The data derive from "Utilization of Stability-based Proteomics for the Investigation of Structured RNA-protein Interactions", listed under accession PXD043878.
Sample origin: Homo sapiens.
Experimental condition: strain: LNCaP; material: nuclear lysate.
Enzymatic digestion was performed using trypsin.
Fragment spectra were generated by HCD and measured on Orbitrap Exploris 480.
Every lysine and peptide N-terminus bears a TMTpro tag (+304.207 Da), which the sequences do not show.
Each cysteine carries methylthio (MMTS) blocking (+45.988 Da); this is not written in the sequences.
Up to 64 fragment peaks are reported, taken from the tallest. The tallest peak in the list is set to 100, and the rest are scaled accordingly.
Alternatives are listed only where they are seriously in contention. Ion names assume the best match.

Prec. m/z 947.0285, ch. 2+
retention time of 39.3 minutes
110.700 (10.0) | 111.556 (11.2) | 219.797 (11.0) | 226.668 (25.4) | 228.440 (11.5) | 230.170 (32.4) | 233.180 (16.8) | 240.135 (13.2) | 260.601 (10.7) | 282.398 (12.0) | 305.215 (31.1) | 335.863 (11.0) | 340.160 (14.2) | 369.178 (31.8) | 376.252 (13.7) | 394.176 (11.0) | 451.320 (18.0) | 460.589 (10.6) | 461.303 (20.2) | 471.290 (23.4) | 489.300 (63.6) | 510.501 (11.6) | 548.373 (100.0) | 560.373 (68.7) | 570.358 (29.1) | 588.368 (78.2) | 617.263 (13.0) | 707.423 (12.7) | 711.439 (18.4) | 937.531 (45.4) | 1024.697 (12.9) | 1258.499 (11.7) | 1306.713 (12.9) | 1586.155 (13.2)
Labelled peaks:
451.320: y1
548.373: y2
711.439: y3
937.531: y5
489.300: b2
588.368: b3
471.290: b2-H2O
570.358: b3-H2O
461.303: a2
560.373: a3
240.135: PAA internal
369.178: PAAE internal
305.215: tag ion
Ranking:
  PSVPAAEPEYPK - 99%
PTMs: only the fixed ones; Elemental formula: C75[13C]14H139N15[15N]4O25; Calculated mass: 1892.0541 Da; Error: -6.1 ppm; Share of listed intensity explained: 65%; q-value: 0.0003; Protein: Adenylate kinase 2, mitochondrial (AK2, P54819); Position in protein: 3-14; Organism: Homo sapiens; Peptide ends: one end was not made by the enzyme